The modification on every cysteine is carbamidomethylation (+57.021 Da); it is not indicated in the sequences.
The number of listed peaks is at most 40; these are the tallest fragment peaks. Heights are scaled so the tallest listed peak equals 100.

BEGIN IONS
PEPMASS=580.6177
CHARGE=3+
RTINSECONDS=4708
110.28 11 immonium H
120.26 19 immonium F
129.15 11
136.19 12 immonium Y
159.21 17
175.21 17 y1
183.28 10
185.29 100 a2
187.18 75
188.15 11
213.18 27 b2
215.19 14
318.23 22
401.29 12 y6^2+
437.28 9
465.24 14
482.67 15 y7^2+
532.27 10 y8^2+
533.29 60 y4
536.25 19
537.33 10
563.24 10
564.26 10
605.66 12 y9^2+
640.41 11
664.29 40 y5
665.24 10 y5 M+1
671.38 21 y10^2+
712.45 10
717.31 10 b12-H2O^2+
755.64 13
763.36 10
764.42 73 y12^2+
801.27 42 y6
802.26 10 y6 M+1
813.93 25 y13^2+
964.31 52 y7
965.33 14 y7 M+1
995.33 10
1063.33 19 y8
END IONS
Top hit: LVGEMFVYHMPFNR [firm, 99%]
Chemical formula: C81H118N20O19S2 | Calculated mass: 1738.8324 Da | Precursor mass error: -0.6 ppm | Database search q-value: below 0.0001 | Measured neutral mass: 1738.831 Da | Order not shown by the fragments: G3-E4, P11-N13

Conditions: Sample organism: Salmonella phage SPN3US. Conditions of this sample: material: cells; medium: M9CA medium with glucose. Digestion protease: trypsin. MS used: Orbitrap Fusion Lumos. Expect fragment mass errors of up to 0.5 m/z.